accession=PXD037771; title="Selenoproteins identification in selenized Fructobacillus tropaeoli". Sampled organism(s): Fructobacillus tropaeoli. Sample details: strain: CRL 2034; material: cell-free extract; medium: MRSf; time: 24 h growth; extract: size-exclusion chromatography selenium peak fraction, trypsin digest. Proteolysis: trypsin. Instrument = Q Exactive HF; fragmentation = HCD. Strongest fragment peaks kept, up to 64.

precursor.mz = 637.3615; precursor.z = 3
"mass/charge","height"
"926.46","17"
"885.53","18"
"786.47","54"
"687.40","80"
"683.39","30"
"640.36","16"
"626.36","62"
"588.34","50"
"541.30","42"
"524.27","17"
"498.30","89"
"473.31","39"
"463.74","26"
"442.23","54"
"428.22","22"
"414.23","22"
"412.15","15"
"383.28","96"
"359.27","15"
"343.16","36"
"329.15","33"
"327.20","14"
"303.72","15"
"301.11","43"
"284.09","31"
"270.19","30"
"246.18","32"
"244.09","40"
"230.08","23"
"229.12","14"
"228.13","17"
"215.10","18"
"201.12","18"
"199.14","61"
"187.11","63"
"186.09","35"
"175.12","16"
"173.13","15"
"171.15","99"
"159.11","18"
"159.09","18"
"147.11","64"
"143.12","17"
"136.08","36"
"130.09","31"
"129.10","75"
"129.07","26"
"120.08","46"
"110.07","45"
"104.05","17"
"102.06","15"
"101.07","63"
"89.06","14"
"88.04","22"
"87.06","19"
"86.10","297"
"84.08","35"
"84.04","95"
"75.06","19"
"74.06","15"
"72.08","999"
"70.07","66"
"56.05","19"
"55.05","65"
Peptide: RLLDQGQDVVVVDNLVK [99%]
Matched intensity: 83%; Protein: UDP-glucose 4-epimerase (FTRO_0070890, A0A3F3H110); Position in protein: 19-35; Neutral mass: 1909.063 Da
Ion assignments: 72.08 immonium V, 74.06 y(1)^2, 84.04 immonium Q-NH3, 84.08 immonium K-NH3, 86.10 immonium L/I, 87.06 immonium N, 88.04 immonium D, 101.07 immonium Q, 129.10 y(1)-H2O, 130.09 y(1)-NH3, 147.11 y(1), 171.15 int. VV-CO, 186.09 int. QG, 187.11 int. DV-CO, 199.14 int. VV, 201.12 int. LD-CO, 215.10 int. DV, 228.13 int. NL, 229.12 int. LD, 230.08 int. DN, 244.09 int. DQ, 246.18 y(2), 270.19 b(2), 301.11 int. DQG, 327.20 int. NLV, 329.15 int. VDN, 343.16 int. QDV, 359.27 y(3), 383.28 b(3), 428.22 int. VVDN, 442.23 int. QDVV, 463.74 b(8)^2, 473.31 y(4), 498.30 b(4), 588.34 y(5), 626.36 b(5), 683.39 b(6), 687.40 y(6), 786.47 y(7), 885.53 y(8), 926.46 b(8)